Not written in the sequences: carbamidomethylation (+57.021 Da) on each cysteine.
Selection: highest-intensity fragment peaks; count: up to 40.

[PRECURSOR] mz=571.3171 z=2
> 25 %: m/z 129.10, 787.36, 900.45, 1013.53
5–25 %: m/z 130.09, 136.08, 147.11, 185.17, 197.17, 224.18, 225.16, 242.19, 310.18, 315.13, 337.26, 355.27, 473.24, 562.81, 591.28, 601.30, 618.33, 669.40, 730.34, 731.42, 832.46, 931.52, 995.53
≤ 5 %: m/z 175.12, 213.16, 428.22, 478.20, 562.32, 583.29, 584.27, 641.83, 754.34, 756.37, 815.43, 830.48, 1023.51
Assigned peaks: {"y1-H2O": 129.10, "y1-NH3": 130.09, "Y immonium": 136.08, "y1": 147.11, "b2-H2O": 224.18, "b2-NH3": 225.16, "b2": 242.19, "y2": 310.18, "internal GEQ": 315.13, "b3-H2O": 337.26, "b3": 355.27, "internal LGEQ": 428.22, "y3": 473.24, "internal GEQY": 478.20, "precursor-H2O++": 562.32, "precursor-NH3++": 562.81, "y4-H2O": 583.29, "y4-NH3": 584.27, "y4": 601.30, "b6": 669.40, "y5": 730.34, "y6": 787.36, "b7-NH3": 815.43, "b7": 832.46, "y7": 900.45, "b8": 995.53, "y8": 1013.53}
Best hit: KLLGEQYYK
Confidence: confident, 99%
Mods: none | Molecular formula: C54H84N12O15 | Error: +1.5 ppm | Cleavages seen: 8 of 8 | Source protein: Zinc finger protein ubi-d4 (DPF2, Q92785) | Organism: Homo sapiens | Residues the ladder does not order: none

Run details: Species of origin: Homo sapiens. Peptides were fragmented with HCD.